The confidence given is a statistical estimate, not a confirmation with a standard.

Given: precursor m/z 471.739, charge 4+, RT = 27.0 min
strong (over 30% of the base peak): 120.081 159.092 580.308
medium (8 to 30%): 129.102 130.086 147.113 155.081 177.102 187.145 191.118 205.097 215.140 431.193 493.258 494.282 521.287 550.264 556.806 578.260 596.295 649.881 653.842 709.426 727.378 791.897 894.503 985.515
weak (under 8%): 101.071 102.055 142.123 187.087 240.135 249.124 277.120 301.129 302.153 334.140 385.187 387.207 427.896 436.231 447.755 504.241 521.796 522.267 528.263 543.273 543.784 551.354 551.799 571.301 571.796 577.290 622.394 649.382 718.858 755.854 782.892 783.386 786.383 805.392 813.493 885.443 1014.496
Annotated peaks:
| m/z | ion |
|---|---|
| 120.081 | immonium F |
| 580.308 | y10++ |
| 129.102 | y1-H2O+ |
| 653.842 | y11++ |
| 727.378 | y12++ |
| 431.193 | b4+ |
| 791.897 | y13++ |
| 177.102 | internal-GF-CO |
| 578.260 | b5+ |
| 147.113 | y1+ |
| 205.097 | internal-GF |
| 494.282 | y8++ |
| 596.295 | y15+++ |
| 130.086 | y1-NH3+ |
| 155.081 | b2+ |
| 550.264 | a5+ |
| 302.153 | b3+ |
| 387.207 | y10+++ |
| 571.796 | y10-NH3++ |
| 755.854 | b13++ |
| 436.231 | y11+++ |
| 249.124 | internal-FE-CO |
| 277.120 | internal-FE |
| 885.443 | y15-NH3++ |
| 528.263 | y13+++ |
| 101.071 | immonium Q |
| 783.386 | y13-NH3++ |
| 551.799 | y9++ |
| 782.892 | y13-H2O++ |
| 504.241 | b13+++ |
| 543.273 | y9-NH3++ |
| 577.290 | y14+++ |
| 571.301 | y10-H2O++ |
| 102.055 | immonium E |
| 334.140 | internal-GFE |
| 805.392 | b14++ |
| 718.858 | y12-NH3++ |
Proposed sequence: PGFEFFGDKERAEVQK, confident
Molecular formula: C86H126N22O26
Calculated monoisotopic mass: 1882.9214 Da
Intensity explained: 67%
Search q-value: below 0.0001
Source protein: Glutamine--scyllo-inositol transaminase (Celly_3038, F0RDB3)
Location: 2-17
Organism: Cellulophaga lytica
Neutral mass: 1882.927 Da
Order not fixed by the main ion series: K9-E13
Likely also present: GGWAFGQSAYIKK, 3+, precursor 471.58. Ions: b3+ 301.129, y4+ 551.354, y5+ 622.394, y6+ 709.426, y8+ 894.503

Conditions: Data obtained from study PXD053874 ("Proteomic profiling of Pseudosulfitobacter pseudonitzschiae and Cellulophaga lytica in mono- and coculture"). The study covers Cellulophaga lytica and Pseudosulfitobacter pseudonitzschiae. Sample conditions: material: cells from agar colonies; medium: RMAR agar (1.2% agar). Digested with trypsin. Instrument used: Orbitrap Exploris 480. Fragmentation used: HCD.